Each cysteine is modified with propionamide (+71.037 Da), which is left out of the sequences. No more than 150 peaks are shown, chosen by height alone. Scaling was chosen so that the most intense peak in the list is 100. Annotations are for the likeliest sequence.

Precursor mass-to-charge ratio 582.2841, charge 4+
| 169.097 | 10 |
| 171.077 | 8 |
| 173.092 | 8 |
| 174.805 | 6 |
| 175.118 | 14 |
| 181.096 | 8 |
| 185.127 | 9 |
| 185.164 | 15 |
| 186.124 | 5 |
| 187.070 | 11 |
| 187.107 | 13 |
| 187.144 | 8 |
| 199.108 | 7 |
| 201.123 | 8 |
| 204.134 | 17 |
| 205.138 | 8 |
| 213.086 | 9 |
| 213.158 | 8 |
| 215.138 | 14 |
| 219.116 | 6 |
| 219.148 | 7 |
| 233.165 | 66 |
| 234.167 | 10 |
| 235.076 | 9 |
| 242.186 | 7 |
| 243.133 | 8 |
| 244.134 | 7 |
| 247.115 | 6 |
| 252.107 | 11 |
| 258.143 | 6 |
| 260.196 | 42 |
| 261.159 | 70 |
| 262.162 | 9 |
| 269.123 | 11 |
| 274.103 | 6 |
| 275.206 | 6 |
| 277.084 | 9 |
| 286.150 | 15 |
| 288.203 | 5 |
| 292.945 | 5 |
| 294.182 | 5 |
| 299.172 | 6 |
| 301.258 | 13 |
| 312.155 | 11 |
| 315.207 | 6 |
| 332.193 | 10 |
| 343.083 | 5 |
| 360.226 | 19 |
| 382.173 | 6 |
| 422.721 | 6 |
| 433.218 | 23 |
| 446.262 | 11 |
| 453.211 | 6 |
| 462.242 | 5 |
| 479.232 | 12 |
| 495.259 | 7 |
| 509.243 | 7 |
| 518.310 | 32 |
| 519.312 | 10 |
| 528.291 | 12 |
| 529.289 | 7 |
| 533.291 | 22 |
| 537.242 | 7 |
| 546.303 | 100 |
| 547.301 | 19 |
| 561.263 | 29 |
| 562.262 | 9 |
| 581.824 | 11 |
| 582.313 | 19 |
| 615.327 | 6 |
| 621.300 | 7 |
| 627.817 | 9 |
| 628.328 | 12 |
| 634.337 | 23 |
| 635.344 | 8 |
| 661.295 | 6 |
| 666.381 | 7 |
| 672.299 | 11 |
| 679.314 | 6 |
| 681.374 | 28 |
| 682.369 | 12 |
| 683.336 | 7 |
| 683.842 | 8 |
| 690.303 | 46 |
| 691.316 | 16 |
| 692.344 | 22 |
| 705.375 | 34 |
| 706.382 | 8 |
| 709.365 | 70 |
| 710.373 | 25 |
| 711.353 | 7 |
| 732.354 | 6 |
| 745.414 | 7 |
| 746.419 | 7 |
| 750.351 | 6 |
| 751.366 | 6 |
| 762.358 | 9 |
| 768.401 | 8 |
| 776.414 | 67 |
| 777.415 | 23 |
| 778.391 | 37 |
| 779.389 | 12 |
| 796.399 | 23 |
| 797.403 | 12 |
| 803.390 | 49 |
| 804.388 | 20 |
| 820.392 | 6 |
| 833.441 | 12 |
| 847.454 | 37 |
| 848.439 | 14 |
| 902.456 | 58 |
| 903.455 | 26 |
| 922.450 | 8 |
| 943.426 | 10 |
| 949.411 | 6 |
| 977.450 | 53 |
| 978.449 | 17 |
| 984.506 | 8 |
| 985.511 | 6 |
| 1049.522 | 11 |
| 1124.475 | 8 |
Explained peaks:
260.20: y2
446.26: y4
533.29: y5
634.34: y6
705.38: y7
776.41: y8
847.45: y9
984.51: y10
627.82: y13²⁺
692.34: y14²⁺
286.15: b2
433.22: b3
546.30: b4
709.37: b5
796.40: b6
943.43: b7
242.19: y2-H2O
258.14: y5-H2O²⁺
683.34: y14-H2O²⁺
269.12: b2-NH3
528.29: b4-H2O
778.39: b6-H2O
518.31: a4
681.37: a5
768.40: a6
274.10: int(SGE)
519.31: a4 iso1
547.30: b4 iso1
635.34: y6 iso1
683.84: y14-H2O²⁺ iso1
706.38: y7 iso1
710.37: b5 iso1
777.42: y8 iso1
779.39: b6-H2O iso1
797.40: b6 iso1
985.51: y10 iso1
Hits:
1. ERFLYSM(+15.99)EGVNHAAATSGEIK: very strong, 99%
PTMs: oxidation on M7
Formula: C100H156N28O34S
Matched intensity: 42%
Order taken from the database: E1-R2, G9-N11, G18-E19, I20-K21

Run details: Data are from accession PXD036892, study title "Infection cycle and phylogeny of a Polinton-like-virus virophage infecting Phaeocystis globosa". Recorded for this sample: method: Q Exactive HF. Proteins were cut into peptides with trypsin. Method used for fragmentation: HCD.